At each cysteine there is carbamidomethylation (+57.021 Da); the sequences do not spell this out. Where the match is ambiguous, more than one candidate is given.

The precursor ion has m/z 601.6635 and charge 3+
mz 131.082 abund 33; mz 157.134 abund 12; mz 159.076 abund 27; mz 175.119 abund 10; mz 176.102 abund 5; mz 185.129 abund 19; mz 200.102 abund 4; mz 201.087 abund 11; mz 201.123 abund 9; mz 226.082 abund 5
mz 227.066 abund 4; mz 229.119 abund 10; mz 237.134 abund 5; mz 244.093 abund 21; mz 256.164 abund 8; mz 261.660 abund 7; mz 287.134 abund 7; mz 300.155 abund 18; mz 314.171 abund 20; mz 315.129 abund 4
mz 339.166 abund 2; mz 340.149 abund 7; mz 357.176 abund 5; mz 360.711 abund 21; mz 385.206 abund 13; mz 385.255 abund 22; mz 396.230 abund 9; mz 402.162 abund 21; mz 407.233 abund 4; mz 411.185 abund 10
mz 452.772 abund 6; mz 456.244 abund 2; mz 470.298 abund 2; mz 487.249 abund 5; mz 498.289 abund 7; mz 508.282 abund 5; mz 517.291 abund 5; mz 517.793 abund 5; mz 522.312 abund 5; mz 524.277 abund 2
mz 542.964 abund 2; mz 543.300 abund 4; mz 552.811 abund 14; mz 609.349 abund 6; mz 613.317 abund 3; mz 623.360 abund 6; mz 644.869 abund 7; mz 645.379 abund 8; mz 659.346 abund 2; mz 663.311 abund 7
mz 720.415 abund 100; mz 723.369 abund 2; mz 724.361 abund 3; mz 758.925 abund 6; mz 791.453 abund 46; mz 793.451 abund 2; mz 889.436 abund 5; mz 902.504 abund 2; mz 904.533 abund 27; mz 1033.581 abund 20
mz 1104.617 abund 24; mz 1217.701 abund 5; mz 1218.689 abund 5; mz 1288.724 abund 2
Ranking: not identified

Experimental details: Peptides were produced with trypsin as the protease. Note that the instrument was Q Exactive HF.